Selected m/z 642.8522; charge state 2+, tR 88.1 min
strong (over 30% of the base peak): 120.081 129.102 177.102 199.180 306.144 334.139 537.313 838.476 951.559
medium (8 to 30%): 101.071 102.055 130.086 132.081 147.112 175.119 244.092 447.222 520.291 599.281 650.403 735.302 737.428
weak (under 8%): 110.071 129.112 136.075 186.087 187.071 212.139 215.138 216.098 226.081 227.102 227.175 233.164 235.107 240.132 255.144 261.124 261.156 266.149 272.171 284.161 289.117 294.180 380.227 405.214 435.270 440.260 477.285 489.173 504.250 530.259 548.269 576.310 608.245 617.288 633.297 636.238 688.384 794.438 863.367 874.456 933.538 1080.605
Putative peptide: [Carbamidomethyl]-FELTSIPPAPR (85%); other (15%)
Chemical formula: C59H93N15O17 | Monoisotopic mass: 1283.6874 Da | Share of listed intensity explained: 65% | Precursor neutral mass: 1283.690 Da
Annotated peaks: 102.06 -> imm(E), 120.08 -> imm(F), 129.11 -> imm(R), 175.12 -> y1, 177.10 -> a1, 215.14 -> internal-LT, 255.14 -> y2-17, 266.15 -> internal-PPA, 272.17 -> y2, 306.14 -> a2, 334.14 -> b2, 440.26 -> y4, 447.22 -> b3, 520.29 -> y5-17, 530.26 -> b4-18, 537.31 -> y5, 548.27 -> b4, 617.29 -> b5-18, 650.40 -> y6, 737.43 -> y7, 838.48 -> y8, 951.56 -> y9, 1080.61 -> y10

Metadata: Origin (species): Acyrthosiphon pisum. The study asks whether facultative bacterial symbionts of the pea aphid affect phenoloxidase, a key innate immune enzyme, in hemolymph under normal and stressed conditions. For the proteomics part, cell-free hemolymph pooled from adults of one aphid clone was separated on 2D gels and major spots were identified by LC-MS/MS. Conditions of this sample: strain: LL01; material: hemolymph; extract: hemolymph supernatant, 2D gel spot, trypsin digest; fraction: 2D gel spot 7. The proteins had been digested by trypsin. The instrument used was Q Exactive.